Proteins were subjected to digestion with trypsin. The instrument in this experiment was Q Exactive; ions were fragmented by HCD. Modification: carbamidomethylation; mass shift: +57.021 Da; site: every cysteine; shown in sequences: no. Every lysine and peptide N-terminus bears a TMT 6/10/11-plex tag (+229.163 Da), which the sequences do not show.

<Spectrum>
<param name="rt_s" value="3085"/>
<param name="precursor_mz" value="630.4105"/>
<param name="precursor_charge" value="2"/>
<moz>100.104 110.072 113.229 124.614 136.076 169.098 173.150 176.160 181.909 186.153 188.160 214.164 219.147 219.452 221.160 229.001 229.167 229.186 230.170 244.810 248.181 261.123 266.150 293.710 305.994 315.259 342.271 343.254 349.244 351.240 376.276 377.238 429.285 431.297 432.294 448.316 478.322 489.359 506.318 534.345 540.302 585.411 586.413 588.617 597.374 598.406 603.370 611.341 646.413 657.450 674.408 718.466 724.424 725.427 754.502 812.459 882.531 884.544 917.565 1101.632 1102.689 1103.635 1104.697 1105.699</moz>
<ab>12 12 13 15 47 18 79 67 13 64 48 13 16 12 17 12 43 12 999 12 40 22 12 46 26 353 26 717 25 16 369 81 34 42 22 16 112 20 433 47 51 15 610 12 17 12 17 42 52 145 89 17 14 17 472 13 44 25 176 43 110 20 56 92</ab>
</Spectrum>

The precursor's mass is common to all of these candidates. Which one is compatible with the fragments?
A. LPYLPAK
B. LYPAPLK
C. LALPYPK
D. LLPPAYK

Choice B (LYPAPLK).

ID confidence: 99%
Assigned peaks: {"Imm-Y": 136.076, "int. PA": 169.098, "cleaved tag": 230.170, "int. YP": 261.123, "int. PAP": 266.150, "a1": 315.259, "b1": 343.254, "y1": 376.276, "a2": 478.322, "y2": 489.359, "b2": 506.318, "y3": 586.413, "b3": 603.370, "a4": 646.413, "y4": 657.450, "b4": 674.408, "y5": 754.502, "b6": 884.544, "y6": 917.565}